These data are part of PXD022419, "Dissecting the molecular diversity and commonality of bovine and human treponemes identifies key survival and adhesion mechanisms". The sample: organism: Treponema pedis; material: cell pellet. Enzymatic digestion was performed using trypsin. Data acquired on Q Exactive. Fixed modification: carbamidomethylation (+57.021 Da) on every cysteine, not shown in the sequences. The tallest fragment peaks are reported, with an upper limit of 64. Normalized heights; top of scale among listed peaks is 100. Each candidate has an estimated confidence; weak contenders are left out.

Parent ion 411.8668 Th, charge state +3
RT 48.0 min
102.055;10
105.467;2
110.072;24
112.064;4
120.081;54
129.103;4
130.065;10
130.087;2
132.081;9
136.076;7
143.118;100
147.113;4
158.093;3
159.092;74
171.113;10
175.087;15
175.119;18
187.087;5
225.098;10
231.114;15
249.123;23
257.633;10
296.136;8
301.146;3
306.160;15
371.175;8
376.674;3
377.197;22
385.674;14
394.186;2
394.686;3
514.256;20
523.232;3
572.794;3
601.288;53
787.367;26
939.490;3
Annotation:
- a2, 143.118
- imm. W, 159.092
- imm. F, 120.081
- y5, 601.288
- y6, 787.367
- imm. H, 110.072
- y3, 377.197
- y4, 514.256
- y1, 175.119
- y2, 306.160
- y6-NH3^2, 385.674
- imm. E, 102.055
- b2, 171.113
- y4^2, 257.633
- int SH, 225.098
- int SHA, 296.136
- y1-NH3, 158.093
- y5^2, 301.146
- y8-H2O^2, 523.232
- y6^2, 394.186
Ranked matches:
  GLEFWSHAMR, probability 0.99
PTMs: none
Calculated mass: 1232.5761 Da
Mass error: +2.0 ppm
Intensity explained: 80%
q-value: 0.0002
Source protein: Peptidase M16 domain-containing protein (TPE_0593, S6A825)
Stretches of unproven order: G1-L2, E3-F4